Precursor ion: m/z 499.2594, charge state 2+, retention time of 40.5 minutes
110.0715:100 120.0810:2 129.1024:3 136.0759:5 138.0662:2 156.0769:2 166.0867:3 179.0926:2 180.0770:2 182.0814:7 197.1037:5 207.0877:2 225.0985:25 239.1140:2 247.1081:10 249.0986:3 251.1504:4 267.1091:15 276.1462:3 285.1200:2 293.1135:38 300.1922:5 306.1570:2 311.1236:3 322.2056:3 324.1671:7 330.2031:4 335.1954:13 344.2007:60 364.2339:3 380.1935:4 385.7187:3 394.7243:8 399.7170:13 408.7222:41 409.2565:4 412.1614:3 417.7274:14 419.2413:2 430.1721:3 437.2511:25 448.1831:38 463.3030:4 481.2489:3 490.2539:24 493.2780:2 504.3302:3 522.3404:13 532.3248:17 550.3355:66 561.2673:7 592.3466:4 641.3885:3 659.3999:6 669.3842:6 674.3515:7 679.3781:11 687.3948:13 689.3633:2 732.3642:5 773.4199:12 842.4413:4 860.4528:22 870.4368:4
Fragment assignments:
182.0814 y1
311.1236 y2
448.1831 y3
561.2673 y4
674.3515 y5
773.4199 y6
860.4528 y7
225.0985 b2
324.1671 b3
437.2511 b4
550.3355 b5
687.3948 b6
344.2007 b6++
408.7222 b7++
293.1135 y2-H2O
430.1721 y3-H2O
842.4413 y7-H2O
207.0877 b2-H2O
306.1570 b3-H2O
419.2413 b4-H2O
532.3248 b5-H2O
669.3842 b6-H2O
335.1954 b6-H2O++
399.7170 b7-H2O++
197.1037 a2
409.2565 a4
522.3404 a5
659.3999 a6
490.2539 parent-H2O++
239.1140 internal HE-CO
249.0986 internal HE-H2O
251.1504 internal IH
267.1091 internal HE
300.1922 internal SVL
364.2339 internal LIH
380.1935 internal IHE
463.3030 internal VLIH
493.2780 internal LIHE
110.0715 imm(H)
136.0759 imm(Y)
Plausible peptides:
  HSVLIHEY (very strong, 99%)
PTMs: none; Error: +1.4 ppm; Cleavages seen: 7 of 7; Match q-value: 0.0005; Taxon: Homo sapiens; Observed mass: 996.504 Da; Residues whose order the peaks leave open: none

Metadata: The specimen is from Homo sapiens. Recorded for this sample: extract: HLA-I bound peptides (immunoprecipitation). These peptides were analyzed without prior protease digestion. Spectra from Orbitrap Fusion Lumos, fragmentation method HCD.